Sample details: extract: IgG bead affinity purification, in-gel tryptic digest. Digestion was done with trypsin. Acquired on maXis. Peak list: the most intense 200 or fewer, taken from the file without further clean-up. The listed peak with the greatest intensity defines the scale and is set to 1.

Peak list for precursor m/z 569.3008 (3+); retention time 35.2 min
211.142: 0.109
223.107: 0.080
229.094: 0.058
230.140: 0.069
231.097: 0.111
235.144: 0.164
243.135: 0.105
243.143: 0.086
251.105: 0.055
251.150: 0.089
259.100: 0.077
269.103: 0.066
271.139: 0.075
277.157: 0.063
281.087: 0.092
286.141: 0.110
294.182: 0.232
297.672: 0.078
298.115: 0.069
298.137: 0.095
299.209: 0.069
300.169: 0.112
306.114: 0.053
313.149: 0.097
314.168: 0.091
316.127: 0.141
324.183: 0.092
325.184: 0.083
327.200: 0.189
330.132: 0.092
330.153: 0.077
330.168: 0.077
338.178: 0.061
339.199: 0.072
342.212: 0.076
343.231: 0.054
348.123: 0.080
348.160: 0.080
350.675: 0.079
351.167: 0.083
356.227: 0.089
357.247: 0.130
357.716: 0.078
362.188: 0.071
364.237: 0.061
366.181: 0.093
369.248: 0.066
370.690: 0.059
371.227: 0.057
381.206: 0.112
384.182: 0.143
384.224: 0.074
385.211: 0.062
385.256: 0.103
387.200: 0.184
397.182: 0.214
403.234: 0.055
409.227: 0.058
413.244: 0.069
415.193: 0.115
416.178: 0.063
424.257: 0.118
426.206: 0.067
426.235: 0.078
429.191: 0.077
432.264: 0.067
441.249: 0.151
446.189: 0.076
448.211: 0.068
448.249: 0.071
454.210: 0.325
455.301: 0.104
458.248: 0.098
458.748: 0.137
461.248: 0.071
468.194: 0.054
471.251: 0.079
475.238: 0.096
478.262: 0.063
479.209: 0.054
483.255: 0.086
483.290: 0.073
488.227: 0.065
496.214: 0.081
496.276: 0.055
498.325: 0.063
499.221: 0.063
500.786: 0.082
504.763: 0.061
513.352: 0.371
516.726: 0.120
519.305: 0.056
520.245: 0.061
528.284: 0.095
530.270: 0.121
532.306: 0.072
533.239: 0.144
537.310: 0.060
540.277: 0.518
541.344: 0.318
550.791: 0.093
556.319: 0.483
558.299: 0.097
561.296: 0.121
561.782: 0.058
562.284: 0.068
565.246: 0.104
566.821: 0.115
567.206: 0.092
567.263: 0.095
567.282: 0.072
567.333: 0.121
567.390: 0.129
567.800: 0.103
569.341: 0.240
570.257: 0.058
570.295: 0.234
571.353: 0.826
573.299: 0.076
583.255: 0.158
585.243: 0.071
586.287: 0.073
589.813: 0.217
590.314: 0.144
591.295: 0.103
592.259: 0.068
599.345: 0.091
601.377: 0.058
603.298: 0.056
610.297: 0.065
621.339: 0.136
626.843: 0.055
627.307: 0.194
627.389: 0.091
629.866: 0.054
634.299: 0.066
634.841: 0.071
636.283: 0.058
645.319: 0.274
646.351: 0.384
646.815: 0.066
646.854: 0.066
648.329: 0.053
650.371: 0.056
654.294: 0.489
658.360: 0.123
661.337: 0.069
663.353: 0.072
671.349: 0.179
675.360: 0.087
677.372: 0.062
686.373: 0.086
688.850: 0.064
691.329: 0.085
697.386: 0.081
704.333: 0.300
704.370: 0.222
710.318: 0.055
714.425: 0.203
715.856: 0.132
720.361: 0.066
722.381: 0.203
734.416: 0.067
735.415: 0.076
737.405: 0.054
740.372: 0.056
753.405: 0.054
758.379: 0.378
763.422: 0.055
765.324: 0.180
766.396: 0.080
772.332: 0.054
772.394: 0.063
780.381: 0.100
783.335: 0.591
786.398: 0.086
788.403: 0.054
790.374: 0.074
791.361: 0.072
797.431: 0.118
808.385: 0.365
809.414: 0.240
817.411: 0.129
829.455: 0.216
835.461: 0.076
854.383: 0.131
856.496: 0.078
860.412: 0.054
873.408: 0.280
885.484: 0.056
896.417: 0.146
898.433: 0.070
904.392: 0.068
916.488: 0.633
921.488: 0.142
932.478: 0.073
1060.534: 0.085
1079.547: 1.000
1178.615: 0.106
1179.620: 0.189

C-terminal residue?
Arginine (R).

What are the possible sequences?
SGGGGVLVYSDSNPLKR
Confidence in the match: 99%
Alternative assignments: -

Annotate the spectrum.
  229.094 GGGG internal
  259.100 b4
  271.139 GGGV internal
  298.115 b5-H2O
  316.127 b5
  357.716 y6^2+
  369.248 GVLV internal
  387.200 a6
  397.182 b6-H2O
  415.193 b6
  458.748 y8^2+
  513.352 y4
  528.284 b7
  540.277 y9^2+
  589.813 y10^2+
  590.314 y10^2+ isotope
  627.389 y5
  646.351 y11^2+
  646.854 y11^2+ isotope
  697.386 y6-NH3
  714.425 y6
  766.396 b16^2+
  772.394 b9-H2O
  829.455 y7
  916.488 y8
  1079.547 y9
  1178.615 y10

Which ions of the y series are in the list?
y4, y5, y6, y7, y8, y9, y10 and y11.